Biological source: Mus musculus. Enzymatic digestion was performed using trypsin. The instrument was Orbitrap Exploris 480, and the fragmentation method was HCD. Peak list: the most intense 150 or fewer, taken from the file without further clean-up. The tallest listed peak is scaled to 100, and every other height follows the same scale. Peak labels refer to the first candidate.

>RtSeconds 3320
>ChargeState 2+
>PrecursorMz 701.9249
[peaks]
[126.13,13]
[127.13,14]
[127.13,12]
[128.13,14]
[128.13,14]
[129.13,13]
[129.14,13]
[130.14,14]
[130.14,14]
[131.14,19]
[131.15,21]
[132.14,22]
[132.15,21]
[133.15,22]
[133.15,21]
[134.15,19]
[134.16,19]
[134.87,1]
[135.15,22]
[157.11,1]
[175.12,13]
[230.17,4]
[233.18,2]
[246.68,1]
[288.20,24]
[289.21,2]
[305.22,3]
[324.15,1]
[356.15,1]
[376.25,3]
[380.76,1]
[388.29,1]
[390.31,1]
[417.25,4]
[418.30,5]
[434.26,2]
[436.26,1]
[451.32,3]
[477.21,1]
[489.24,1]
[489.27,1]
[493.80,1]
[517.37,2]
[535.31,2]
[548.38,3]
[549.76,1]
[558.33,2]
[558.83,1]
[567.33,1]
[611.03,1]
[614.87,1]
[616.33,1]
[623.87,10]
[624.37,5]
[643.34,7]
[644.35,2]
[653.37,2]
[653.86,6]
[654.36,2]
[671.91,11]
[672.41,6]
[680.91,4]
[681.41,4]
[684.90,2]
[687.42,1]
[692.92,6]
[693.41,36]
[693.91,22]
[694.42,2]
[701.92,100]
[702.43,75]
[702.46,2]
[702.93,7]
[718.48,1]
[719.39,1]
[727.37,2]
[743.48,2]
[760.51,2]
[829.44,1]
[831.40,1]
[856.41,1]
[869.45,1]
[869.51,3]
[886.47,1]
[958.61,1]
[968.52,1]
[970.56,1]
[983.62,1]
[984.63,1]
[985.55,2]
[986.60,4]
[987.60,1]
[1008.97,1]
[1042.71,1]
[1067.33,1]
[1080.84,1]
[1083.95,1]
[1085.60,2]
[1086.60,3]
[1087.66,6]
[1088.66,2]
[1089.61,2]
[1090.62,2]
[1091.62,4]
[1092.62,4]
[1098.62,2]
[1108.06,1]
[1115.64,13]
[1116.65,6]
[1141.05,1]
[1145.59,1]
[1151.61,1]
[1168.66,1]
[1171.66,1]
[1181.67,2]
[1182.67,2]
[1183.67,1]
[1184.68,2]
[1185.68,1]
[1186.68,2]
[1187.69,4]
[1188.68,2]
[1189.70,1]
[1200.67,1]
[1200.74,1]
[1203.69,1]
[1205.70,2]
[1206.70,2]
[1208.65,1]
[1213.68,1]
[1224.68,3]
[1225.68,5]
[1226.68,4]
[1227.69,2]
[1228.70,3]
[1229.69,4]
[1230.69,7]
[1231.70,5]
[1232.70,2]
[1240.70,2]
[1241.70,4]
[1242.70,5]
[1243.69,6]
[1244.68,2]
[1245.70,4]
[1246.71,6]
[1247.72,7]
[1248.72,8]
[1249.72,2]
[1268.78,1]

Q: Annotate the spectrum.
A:
| m/z | ion |
|---|---|
| 175.12 | y1 +R |
| 288.20 | y2 +L |
| 417.25 | y3 +E |
| 643.34 | y5 +PE |
| 886.47 | y7 +SR |
| 985.55 | y8 +V |
| 418.30 | b1 +[+304.2071]-I |
| 517.37 | b2 +V |
| 760.51 | b4 +SR |
| 380.76 | b4(2+) |
| 986.60 | b6 +PE |
| 493.80 | b6(2+) |
| 1115.64 | b7 +E |
| 558.33 | b7(2+) |
| 614.87 | b8(2+) +L |
| 157.11 | y1-18 |
| 869.45 | y7-17 |
| 968.52 | y8-17 |
| 743.48 | b4-17 |
| 1098.62 | b7-17 |
| 390.31 | a1 |
| 958.61 | a6 |
| 692.92 | prec-18(2+) |
| 693.41 | prec-17(2+) |
| 701.92 | prec(2+) |
| 356.15 | int(PEE) |
| 305.22 | cleaved tag |
| 126.13 | tag reporter |
| 127.13 | tag reporter |
| 127.13 | tag reporter |
| 128.13 | tag reporter |
| 128.13 | tag reporter |
| 129.13 | tag reporter |
| 129.14 | tag reporter |
| 130.14 | tag reporter |
| 130.14 | tag reporter |
| 131.14 | tag reporter |
| 131.15 | tag reporter |
| 132.14 | tag reporter |
| 132.15 | tag reporter |
| 133.15 | tag reporter |
| 133.15 | tag reporter |
| 134.15 | tag reporter |
| 134.16 | tag reporter |
| 135.15 | tag reporter |
| 289.21 | y2 isotope |
| 558.83 | b7(2+) isotope |
| 644.35 | y5 isotope |
| 693.91 | prec-17(2+) isotope |
| 694.42 | prec-17(2+) 2nd isotope |
| 702.43 | prec(2+) isotope |
| 702.93 | prec(2+) 2nd isotope |
| 987.60 | b6 isotope |
| 1116.65 | b7 isotope |

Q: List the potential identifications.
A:
1. [+304.2071]-IVSRPEELR (95%)

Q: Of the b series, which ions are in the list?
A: b1, b2, b4, b6, b7 and b8.